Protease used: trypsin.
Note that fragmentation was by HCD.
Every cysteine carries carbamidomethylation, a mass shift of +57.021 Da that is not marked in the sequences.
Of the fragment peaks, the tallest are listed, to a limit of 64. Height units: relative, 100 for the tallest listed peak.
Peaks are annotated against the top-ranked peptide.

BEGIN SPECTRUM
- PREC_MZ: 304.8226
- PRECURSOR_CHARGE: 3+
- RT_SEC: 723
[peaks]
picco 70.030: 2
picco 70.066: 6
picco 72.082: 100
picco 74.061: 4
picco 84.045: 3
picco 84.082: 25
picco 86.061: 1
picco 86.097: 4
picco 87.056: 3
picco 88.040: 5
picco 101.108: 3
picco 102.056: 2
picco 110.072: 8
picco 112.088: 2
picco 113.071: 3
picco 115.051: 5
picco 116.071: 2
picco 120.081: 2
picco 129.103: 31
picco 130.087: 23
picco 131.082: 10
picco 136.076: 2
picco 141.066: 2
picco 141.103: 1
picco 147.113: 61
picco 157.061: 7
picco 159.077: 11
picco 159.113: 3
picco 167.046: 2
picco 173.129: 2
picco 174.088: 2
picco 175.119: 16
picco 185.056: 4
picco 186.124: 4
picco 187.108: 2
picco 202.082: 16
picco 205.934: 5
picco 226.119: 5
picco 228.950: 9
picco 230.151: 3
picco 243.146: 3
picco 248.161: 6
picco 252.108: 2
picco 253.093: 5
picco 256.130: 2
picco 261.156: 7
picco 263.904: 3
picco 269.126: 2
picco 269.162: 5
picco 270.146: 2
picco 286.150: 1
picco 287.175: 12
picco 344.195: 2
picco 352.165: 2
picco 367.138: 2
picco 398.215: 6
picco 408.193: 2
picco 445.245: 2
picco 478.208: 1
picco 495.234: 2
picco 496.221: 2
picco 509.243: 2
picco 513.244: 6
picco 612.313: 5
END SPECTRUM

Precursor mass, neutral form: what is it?
Multiplying (m/z − 1.00728) by 3 gives a neutral mass of 911.446 Da.

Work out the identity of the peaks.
[(147.113, "y1"), (74.061, "y1++"), (261.156, "y2"), (131.082, "y2++"), (398.215, "y3"), (513.244, "y4"), (612.313, "y5"), (187.108, "b2"), (129.103, "y1-H2O"), (130.087, "y1-NH3"), (243.146, "y2-H2O"), (495.234, "y4-H2O"), (496.221, "y4-NH3"), (159.113, "a2"), (174.088, "int. SN-CO"), (202.082, "int. SN"), (252.108, "int. HN"), (253.093, "int. DH"), (352.165, "int. VDH"), (367.138, "int. DHN"), (72.082, "immonium V"), (84.082, "immonium K-NH3"), (87.056, "immonium N"), (88.040, "immonium D"), (101.108, "immonium K"), (110.072, "immonium H")]

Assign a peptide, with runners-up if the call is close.
VSNVDHNK
Match confidence: 0.99

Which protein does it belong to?
Large ribosomal subunit protein uL2m (MRPL2, Q5T653), residues 247 to 254.

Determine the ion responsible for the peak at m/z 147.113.
The ion observed at m/z 147.113 is y1. It represents the last residue (K), charge 1+.

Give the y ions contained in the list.
y1, y2, y3, y4 and y5.

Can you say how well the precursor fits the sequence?
Calculation gives m/z 304.8226, hence an error of -0.1 ppm.